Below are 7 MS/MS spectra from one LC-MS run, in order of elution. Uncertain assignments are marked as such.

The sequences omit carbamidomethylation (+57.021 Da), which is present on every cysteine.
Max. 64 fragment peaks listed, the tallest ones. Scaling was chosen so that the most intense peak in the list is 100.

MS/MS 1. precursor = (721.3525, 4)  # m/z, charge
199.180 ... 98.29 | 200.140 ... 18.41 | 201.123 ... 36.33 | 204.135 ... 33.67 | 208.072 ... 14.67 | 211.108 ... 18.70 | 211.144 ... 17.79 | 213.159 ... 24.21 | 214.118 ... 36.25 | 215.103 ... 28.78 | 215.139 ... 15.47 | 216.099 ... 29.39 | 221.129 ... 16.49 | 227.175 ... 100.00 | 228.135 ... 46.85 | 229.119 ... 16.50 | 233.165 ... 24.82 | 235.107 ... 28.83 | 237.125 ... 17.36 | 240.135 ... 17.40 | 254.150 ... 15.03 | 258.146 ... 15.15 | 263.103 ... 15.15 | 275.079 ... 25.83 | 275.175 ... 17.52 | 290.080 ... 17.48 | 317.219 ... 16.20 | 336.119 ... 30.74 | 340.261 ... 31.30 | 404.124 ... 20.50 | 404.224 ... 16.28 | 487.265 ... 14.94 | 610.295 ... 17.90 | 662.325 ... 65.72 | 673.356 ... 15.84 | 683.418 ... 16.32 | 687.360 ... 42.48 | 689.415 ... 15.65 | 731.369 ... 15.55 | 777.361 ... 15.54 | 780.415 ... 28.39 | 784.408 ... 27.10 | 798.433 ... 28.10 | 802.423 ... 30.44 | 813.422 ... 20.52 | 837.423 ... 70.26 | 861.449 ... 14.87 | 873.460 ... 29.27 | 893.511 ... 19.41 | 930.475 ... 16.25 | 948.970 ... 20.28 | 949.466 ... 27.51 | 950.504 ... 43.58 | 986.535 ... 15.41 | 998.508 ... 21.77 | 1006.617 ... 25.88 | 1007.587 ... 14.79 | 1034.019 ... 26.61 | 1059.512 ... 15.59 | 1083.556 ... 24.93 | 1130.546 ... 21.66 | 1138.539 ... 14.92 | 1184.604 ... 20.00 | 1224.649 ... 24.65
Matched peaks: 487.265 = y4, 802.423 = y6 +W(ox)I, 873.460 = y7 +A, 986.535 = y8 +L, 1224.649 = y10 +TH, 948.970 = y16(2+), 998.508 = y17(2+) +V, 1034.019 = y18(2+) +A, 1083.556 = y19(2+) +V, 215.103 = b2 +DV, 784.408 = y6-H2O, 949.466 = y16(2+) M+1
Peptide matches:
- DVNCEVVAVSVDSHFTHLAW(ox)INTPR (0.40)
- something unlisted (0.60)
Observed mass: 2881.381 Da

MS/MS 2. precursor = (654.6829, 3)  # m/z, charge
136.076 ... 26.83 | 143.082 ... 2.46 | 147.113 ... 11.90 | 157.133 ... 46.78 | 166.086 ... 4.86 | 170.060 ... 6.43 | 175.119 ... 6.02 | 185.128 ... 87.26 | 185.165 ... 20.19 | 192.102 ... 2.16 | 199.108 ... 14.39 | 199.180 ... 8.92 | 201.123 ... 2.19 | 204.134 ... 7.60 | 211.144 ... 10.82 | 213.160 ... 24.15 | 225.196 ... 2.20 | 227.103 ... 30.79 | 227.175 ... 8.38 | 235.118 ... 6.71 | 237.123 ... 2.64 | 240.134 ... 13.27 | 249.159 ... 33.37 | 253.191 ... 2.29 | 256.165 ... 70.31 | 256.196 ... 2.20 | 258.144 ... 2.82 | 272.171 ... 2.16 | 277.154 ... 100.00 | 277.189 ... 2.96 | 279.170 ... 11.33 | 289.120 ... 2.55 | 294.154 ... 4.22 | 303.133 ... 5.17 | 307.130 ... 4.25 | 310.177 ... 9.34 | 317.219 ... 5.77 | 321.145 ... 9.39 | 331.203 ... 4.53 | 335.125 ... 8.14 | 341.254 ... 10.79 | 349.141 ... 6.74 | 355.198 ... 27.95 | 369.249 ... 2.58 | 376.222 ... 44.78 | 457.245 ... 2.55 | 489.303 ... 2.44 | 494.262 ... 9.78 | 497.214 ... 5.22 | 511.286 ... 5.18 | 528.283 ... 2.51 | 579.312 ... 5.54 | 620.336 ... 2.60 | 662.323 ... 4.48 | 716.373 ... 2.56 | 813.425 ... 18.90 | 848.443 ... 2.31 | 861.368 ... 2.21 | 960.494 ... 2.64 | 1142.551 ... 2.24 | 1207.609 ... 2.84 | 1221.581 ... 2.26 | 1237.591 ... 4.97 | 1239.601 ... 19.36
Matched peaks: 147.113 = y1 +K, 310.177 = y2 +Y, 457.245 = y3 +F, 528.283 = y4 +A, 861.368 = y6 +DW(diox), 1142.551 = y9 +PAI, 1239.601 = y10 +P, 185.128 = b2 +LA, 256.165 = b3 +A, 369.249 = b4 +L, 1221.581 = y10-H2O, 157.133 = a2, 341.254 = a4, 355.198 = int. PEK, 494.262 = int. PPAID, 620.336 = int. PEKPPA, 136.076 = Imm-Y
Peptide matches:
- LAALPEKPPAIDW(diox)AFYK (0.85)
- something unlisted (0.15)
Modified residues: dioxidation on W13 | Calculated mass: 1961.0298 Da | Mass error: -1.5 ppm | Observed mass: 1961.027 Da

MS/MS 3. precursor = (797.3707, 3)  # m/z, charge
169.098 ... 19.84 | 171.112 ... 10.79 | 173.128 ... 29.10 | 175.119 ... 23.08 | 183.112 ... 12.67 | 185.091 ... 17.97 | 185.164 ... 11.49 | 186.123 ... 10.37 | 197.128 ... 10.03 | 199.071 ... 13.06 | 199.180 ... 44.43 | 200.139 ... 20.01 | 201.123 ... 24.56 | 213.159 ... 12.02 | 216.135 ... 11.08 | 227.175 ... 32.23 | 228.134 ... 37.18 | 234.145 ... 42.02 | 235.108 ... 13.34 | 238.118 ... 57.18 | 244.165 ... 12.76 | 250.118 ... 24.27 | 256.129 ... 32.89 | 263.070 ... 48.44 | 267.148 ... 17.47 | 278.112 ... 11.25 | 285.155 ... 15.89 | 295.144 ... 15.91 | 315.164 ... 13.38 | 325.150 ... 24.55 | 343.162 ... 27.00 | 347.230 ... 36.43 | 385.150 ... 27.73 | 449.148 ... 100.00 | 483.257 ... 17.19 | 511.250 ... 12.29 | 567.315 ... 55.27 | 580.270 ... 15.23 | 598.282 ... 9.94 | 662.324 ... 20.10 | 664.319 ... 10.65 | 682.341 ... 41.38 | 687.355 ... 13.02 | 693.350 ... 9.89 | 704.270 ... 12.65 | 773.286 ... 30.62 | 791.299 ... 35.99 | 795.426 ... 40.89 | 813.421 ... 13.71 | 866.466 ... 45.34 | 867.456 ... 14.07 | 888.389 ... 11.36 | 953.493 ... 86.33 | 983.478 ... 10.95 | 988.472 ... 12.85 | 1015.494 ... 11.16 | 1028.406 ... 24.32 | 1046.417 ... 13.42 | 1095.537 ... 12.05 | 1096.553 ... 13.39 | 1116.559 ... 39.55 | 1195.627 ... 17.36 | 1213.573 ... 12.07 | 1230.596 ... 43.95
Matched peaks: 234.145 = y2 +SK, 347.230 = y3 +L, 567.315 = y5 +GY, 682.341 = y6 +D, 795.426 = y7 +L, 866.466 = y8 +A, 953.493 = y9 +S, 1116.559 = y10 +Y, 1230.596 = y11 +N, 263.070 = b2 +M(ox)D, 449.148 = b3 +W, 704.270 = b6 +PSA, 791.299 = b7 +S, 1046.417 = b10 +PAS, 216.135 = y2-H2O, 1213.573 = y11-NH3, 199.071 = b2-CH4SO, 385.150 = b3-CH4SO, 773.286 = b7-H2O, 1028.406 = b10-H2O, 169.098 = int. PA, 173.128 = int. SI-CO, 183.112 = int. SI-H2O, 185.091 = int. PS, 200.139 = int. IN-CO, 201.123 = int. SI, 228.134 = int. IN, 238.118 = int. PSA-H2O, 250.118 = int. NY-CO, 256.129 = int. PSA, 278.112 = int. NY, 315.164 = int. SIN, 343.162 = int. PSAS, 483.257 = int. PASIN, 511.250 = int. PSASPA
Peptide matches:
- M(ox)DWPSASPASINYSALDGYLSK selected as M+1 (0.98)
Modified residues: oxidation on M1 | Calculated mass: 2388.0944 Da | Observed mass: 2389.090 Da (M+1 peak)

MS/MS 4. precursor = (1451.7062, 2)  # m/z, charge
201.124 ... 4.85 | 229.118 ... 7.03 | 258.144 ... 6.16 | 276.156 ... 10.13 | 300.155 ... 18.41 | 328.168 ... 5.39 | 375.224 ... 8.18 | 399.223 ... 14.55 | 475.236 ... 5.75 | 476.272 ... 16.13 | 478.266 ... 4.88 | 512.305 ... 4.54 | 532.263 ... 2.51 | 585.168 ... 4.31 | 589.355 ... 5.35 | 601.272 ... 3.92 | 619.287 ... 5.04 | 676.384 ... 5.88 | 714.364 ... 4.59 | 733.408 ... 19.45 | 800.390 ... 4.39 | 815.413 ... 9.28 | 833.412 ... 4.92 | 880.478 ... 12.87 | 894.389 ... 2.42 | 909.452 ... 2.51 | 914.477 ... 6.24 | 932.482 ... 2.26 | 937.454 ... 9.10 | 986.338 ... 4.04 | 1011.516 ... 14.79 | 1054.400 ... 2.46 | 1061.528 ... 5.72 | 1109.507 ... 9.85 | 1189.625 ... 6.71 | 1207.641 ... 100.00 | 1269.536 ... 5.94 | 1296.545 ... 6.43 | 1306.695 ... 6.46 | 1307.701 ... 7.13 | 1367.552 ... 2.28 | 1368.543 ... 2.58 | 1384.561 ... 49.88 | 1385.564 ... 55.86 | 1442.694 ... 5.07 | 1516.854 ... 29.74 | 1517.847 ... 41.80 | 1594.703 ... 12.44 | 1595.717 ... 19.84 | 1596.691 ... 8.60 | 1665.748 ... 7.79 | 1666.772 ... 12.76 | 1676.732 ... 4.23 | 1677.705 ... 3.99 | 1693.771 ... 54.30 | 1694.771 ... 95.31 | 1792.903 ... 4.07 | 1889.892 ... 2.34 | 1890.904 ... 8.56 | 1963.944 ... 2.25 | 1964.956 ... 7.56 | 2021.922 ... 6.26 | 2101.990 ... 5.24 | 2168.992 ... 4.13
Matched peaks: 276.156 = y2 +EK, 375.224 = y3 +V, 476.272 = y4 +T, 589.355 = y5 +L, 676.384 = y6 +S, 733.408 = y7 +G, 880.478 = y8 +F, 1011.516 = y9 +M, 1207.641 = y11 +PV, 1306.695 = y12 +V, 1516.854 = y14 +PL, 1963.944 = y18, 229.118 = b2 +DI, 300.155 = b3 +A, 399.223 = b4 +V, 512.305 = b5 +L, 800.390 = b7 +QC, 937.454 = b8 +H, 1109.507 = b10 +GD, 1269.536 = b11 +C, 1384.561 = b12 +D, 1594.703 = b14 +PL, 1693.771 = b15 +V, 1889.892 = b17 +PV, 258.144 = y2-H2O, 1189.625 = y11-H2O, 1367.552 = b12-NH3, 1676.732 = b15-NH3, 201.124 = a2, 328.168 = int. PVM, 475.236 = int. PVMF, 532.263 = int. PVMFG, 619.287 = int. PVMFGS, 1307.701 = y12 M+1, 1368.543 = b12-NH3 M+1, 1385.564 = b12 M+1, 1517.847 = y14 M+1, 1595.717 = b14 M+1, 1694.771 = b15 M+1, 1890.904 = b17 M+1, 1964.956 = y18 M+1
Peptide matches:
- DIAVLQCHGDCDPLVPVMFGSLTVEK selected as M+2 (0.99)
Modified residues: only the fixed ones | Calculated mass: 2899.3918 Da | Observed mass: 2901.398 Da (M+2 peak)

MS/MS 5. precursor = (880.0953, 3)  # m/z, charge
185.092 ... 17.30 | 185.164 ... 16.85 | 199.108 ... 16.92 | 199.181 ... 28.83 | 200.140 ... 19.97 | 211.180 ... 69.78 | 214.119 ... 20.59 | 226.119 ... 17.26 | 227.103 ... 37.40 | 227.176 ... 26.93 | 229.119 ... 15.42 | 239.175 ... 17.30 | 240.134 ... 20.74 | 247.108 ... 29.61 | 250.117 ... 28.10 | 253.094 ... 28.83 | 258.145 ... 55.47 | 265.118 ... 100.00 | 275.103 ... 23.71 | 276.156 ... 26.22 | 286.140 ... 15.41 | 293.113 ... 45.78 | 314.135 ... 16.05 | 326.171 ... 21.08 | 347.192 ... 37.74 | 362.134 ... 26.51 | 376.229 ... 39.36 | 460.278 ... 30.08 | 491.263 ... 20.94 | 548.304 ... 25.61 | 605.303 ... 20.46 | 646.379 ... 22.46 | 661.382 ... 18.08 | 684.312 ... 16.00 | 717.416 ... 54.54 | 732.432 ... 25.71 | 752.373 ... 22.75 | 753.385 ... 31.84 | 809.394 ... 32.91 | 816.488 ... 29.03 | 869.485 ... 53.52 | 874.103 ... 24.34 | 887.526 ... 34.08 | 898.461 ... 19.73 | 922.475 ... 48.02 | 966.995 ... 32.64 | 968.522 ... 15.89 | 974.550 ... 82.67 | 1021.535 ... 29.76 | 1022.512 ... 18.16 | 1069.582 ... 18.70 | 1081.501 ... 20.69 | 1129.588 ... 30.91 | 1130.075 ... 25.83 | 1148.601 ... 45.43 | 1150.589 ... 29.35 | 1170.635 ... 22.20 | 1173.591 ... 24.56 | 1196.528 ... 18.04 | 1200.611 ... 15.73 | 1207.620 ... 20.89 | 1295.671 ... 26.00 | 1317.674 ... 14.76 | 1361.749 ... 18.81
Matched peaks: 276.156 = y2 +EK, 347.192 = y3 +A, 460.278 = y4 +L, 646.379 = y6 +SV, 717.416 = y7 +A, 816.488 = y8 +V, 887.526 = y9 +A, 974.550 = y10 +S, 1130.075 = y21(2+), 1173.591 = y22(2+) +S, 293.113 = b2 +EY, 258.145 = y2-H2O, 275.103 = b2-H2O, 362.134 = b3-H2O, 1081.501 = b10-H2O, 1196.528 = b11-H2O, 265.118 = a2, 874.103 = parent-H2O(3+), 286.140 = int. AVD, 314.135 = int. SPE, 326.171 = int. PEV
Peptide matches:
- EYSPEVHSAVDK(fo)FM(ox)SAVASVLAEK (0.40)
- something unlisted (0.60)
Observed mass: 2637.264 Da

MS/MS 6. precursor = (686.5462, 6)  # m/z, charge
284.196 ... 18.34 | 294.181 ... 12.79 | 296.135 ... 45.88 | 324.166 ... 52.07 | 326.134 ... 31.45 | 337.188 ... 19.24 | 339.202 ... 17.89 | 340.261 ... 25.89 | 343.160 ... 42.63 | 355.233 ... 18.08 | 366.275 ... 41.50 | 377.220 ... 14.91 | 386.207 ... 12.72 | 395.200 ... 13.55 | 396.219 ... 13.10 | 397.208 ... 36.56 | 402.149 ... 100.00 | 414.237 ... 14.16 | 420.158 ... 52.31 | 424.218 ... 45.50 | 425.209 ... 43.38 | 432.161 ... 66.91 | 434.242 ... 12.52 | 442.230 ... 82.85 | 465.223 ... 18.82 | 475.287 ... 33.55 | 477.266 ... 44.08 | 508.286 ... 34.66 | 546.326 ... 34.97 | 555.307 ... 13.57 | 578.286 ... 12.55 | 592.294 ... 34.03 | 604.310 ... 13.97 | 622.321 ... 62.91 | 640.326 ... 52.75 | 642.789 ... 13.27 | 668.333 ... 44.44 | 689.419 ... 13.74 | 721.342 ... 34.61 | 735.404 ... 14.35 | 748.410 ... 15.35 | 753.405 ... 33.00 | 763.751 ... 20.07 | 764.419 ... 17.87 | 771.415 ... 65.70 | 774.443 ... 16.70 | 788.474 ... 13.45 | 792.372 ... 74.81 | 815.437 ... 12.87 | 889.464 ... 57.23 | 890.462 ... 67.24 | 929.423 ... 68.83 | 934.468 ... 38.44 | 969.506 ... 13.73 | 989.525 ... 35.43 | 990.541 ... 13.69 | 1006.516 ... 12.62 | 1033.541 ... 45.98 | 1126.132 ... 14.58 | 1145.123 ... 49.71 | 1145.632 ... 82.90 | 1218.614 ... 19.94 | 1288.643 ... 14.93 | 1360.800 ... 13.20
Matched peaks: 477.266 = y5, 592.294 = y6 +D, 721.342 = y7 +E, 792.372 = y8 +A, 929.423 = y9 +H, 465.223 = y9(2+), 989.525 = y19(2+), 1145.123 = y22(2+) +PTL, 763.751 = y22(3+), 343.160 = b3 +QVD, 442.230 = b4 +V, 640.326 = b6 +PT, 753.405 = b7 +L, 326.134 = b3-NH3, 424.218 = b4-H2O, 425.209 = b4-NH3, 622.321 = b6-H2O, 735.404 = b7-H2O, 414.237 = a4, 284.196 = int. GIL, 296.135 = int. ASH, 324.166 = int. SHV, 355.233 = int. GILA, 395.200 = int. ASHV, 1145.632 = y22(2+) M+1
Peptide matches:
- QVDVPTLTGSFGILASHVPTLQVLRPGVVTVHAEDGTATK selected as M+3 (0.90)
Modified residues: none | Calculated mass: 4110.2113 Da | Observed mass: 4113.234 Da (M+3 peak)

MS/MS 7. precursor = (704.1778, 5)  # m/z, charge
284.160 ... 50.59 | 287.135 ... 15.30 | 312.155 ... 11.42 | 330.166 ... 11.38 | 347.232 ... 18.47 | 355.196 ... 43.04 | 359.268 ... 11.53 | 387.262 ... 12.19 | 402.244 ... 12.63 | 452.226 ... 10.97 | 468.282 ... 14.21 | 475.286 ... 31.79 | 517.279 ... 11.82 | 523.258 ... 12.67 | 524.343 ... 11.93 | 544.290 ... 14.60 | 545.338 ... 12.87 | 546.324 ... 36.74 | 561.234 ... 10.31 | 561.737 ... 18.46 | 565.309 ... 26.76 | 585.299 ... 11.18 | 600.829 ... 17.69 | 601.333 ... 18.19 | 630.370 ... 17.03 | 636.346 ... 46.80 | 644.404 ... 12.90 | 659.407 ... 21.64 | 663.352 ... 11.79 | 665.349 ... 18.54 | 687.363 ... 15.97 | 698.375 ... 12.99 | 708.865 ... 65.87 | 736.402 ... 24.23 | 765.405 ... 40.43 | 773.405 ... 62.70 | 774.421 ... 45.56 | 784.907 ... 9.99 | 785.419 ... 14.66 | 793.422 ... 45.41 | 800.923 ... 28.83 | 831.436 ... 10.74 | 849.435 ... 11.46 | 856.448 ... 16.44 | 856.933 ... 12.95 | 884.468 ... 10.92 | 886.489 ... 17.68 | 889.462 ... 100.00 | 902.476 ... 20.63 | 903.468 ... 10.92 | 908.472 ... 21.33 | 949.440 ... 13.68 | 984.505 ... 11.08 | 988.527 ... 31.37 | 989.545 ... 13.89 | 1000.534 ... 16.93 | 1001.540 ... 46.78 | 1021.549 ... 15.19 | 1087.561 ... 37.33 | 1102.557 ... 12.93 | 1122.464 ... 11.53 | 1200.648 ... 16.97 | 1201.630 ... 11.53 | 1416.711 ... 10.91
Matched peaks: 402.244 = y3 +NLR, 565.309 = y4 +Y, 636.346 = y5 +A, 773.405 = y6 +H, 886.489 = y7 +L, 1000.534 = y8 +N, 1087.561 = y9 +S, 544.290 = y9(2+), 1200.648 = y10 +L, 600.829 = y10(2+), 665.349 = y11(2+) +E, 1416.711 = y12 +S, 708.865 = y12(2+), 765.405 = y13(2+) +L, 800.923 = y14(2+) +A, 908.472 = y16(2+) +SQ, 517.279 = b5, 630.370 = b6 +L, 831.436 = b8 +SN, 902.476 = b9 +A, 1001.540 = b10 +V, 736.402 = b14(2+), 793.422 = b15(2+) +N, 856.448 = y15-NH3(2+), 884.468 = b9-H2O, 784.907 = b15-NH3(2+), 287.135 = int. SQA, 312.155 = int. LSE-H2O, 330.166 = int. LSE, 452.226 = int. SNLH, 601.333 = y10(2+) M+1
Peptide matches:
- KVM(ox)AALSNAVKNLDNLSQALSELSNLHAYNLR selected as M+3 (0.98)
Modified residues: oxidation on M3 | Calculated mass: 3512.8410 Da | Observed mass: 3515.853 Da (M+3 peak)

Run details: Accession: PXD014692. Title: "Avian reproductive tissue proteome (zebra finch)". Source organism: Taeniopygia guttata. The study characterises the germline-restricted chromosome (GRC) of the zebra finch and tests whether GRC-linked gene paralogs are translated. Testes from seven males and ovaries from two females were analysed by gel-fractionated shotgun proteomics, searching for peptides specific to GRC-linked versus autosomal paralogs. Gonads dounced in RIPA buffer, 150 µg protein run on NuPAGE gel, 4 molecular-weight fractions per sample, in-gel trypsin digestion, StageTip desalting; EASY-nLC 1200 C18 215-min gradient, Q Exactive HF Top20 DDA, MaxQuant LFQ. The proteins underwent trypsin digestion. Fragment ions were generated by HCD.